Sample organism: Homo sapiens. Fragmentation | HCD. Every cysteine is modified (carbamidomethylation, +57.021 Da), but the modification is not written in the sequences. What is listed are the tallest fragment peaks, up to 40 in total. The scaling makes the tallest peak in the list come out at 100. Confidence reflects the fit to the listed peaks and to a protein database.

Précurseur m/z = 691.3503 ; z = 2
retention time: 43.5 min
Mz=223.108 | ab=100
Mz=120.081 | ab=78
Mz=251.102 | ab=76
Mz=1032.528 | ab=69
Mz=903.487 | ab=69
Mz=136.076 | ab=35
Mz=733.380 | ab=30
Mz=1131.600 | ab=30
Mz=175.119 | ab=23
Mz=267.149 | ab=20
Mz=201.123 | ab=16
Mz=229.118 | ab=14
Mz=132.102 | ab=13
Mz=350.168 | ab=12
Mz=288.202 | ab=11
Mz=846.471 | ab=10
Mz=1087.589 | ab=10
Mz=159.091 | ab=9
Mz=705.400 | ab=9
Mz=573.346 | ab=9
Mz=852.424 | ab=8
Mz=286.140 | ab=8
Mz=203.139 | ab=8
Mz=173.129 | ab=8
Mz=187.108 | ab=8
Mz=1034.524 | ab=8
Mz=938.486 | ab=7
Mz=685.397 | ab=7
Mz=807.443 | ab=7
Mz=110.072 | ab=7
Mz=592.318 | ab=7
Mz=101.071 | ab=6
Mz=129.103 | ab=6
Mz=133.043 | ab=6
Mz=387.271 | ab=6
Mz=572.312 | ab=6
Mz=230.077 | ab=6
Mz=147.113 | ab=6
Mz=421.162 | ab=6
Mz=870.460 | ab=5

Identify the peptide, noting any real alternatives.
SYVEGLCWVLR
Conf.: 99%

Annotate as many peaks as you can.
m/z 223.108: a2
m/z 251.102: b2
m/z 1032.528: y8
m/z 903.487: y7
m/z 136.076: immonium Y
m/z 733.380: y5
m/z 1131.600: y9
m/z 175.119: y1
m/z 201.123: internal-VE-CO
m/z 229.118: internal-VE
m/z 350.168: b3
m/z 288.202: y2
m/z 846.471: y6
m/z 159.091: immonium W
m/z 573.346: y4
m/z 286.140: internal-VEG
m/z 133.043: immonium C(cam)
m/z 387.271: y3

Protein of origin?
5'-3' exoribonuclease 2 (XRN2, Q9H0D6), residues 541 to 551.